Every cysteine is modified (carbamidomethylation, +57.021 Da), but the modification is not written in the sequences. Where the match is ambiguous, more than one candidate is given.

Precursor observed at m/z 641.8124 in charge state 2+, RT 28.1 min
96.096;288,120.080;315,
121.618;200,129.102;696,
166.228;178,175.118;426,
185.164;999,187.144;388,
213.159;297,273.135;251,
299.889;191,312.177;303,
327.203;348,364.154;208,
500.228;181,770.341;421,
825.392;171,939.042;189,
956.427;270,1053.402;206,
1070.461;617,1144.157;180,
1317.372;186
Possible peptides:
1. VINWEEAEHR	99%
Modifications: none
Error: +0.0 ppm
Cleavages seen: 5 of 9
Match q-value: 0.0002
Taxon: Aspergillus brasiliensis
Measured neutral mass: 1281.610 Da
Order taken from the database: V1-I2, E5-E8
What each peak is: 175.118 y1, 185.164 a2, 213.159 b2, 312.177 y2, 327.203 b3, 770.341 y6, 956.427 y7, 1070.461 y8

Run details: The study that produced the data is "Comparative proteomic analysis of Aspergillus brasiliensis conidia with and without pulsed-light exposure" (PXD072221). The sample under study is from Aspergillus brasiliensis CBS 101740. Recorded for this sample: strain: CBS 101740; material: conidia; treatment: pulsed light; dose: 1.24 J/cm2. Proteins were cut into peptides with trypsin. Acquired on Q Exactive HF.